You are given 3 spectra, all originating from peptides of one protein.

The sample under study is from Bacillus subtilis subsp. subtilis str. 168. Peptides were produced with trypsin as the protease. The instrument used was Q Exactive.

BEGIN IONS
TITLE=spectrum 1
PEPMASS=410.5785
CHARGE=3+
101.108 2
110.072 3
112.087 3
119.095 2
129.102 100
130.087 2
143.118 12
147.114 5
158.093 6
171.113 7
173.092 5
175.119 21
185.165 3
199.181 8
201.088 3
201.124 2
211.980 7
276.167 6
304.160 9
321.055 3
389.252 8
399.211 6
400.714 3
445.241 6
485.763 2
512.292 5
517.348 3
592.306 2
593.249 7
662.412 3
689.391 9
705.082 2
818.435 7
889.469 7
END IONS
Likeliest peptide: LKVAEGDKITR (confidence 0.98)
What each peak is: {"Imm-K": 101.108, "Imm-R-NH3": 112.087, "y1-NH3": 158.093, "y1": 175.119, "y2": 276.167, "y3": 389.252, "y7-H2O^2": 400.714, "y8^2": 445.241, "y4": 517.348, "y6": 689.391, "y7": 818.435, "y8": 889.469}

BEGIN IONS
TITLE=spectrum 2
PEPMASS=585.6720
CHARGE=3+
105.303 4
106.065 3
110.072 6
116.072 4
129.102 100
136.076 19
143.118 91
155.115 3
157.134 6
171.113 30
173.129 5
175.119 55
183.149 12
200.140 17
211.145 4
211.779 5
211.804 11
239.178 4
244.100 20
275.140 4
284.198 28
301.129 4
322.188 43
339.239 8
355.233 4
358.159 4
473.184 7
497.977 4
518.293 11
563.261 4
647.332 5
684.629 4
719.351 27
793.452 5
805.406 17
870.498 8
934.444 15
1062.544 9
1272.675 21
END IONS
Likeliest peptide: GILAKPLKEGTETIER (confidence 0.99)
What each peak is: {"a2": 143.118, "b2": 171.113, "y1": 175.119, "internal PL-CO": 183.149, "internal AK": 200.140, "internal PL": 211.145, "b3": 284.198, "internal KPL": 339.239, "b4": 355.233, "y4": 518.293, "y5": 647.332, "y7": 805.406, "y8": 934.444, "y9": 1062.544, "y11": 1272.675}

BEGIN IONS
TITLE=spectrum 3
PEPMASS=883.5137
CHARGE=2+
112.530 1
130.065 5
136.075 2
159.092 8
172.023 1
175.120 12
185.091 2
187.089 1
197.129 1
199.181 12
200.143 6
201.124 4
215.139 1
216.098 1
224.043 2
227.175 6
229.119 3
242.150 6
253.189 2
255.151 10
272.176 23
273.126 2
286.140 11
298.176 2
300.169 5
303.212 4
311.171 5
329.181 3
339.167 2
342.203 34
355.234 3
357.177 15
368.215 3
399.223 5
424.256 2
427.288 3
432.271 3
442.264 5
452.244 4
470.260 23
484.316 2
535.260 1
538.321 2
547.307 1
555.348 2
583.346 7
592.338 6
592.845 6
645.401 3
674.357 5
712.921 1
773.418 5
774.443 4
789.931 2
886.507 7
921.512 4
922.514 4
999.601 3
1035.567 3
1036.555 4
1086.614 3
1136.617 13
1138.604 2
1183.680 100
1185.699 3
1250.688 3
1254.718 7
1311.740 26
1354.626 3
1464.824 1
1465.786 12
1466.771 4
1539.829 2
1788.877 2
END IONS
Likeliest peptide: LLDLGAPSIIVQNEKR (confidence 0.99)
What each peak is: {"y1": 175.120, "internal PS": 185.091, "a2": 199.181, "internal SI": 201.124, "b2": 227.175, "internal LD": 229.119, "internal LGA": 242.150, "internal DLG": 286.140, "internal PSI": 298.176, "y2": 303.212, "b3": 342.203, "internal DLGA": 357.177, "internal LDLG": 399.223, "a6": 555.348, "b6": 583.346, "y10^2": 592.338, "y10^2 M+1": 592.845, "y5": 674.357, "y13^2": 712.921, "y6": 773.418, "y7": 886.507, "y8": 999.601, "y9": 1086.614, "y10": 1183.680, "y11": 1254.718, "y12": 1311.740, "y14": 1539.829}

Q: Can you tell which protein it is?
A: DNA-directed RNA polymerase subunit beta' (rpoC, P37871).

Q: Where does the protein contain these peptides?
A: LLDLGAPSIIVQNEKR (271-286), GILAKPLKEGTETIER (823-838), LKVAEGDKITR (1010-1020).

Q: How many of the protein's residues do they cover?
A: Covered: 43 of 1199 residues = 4%.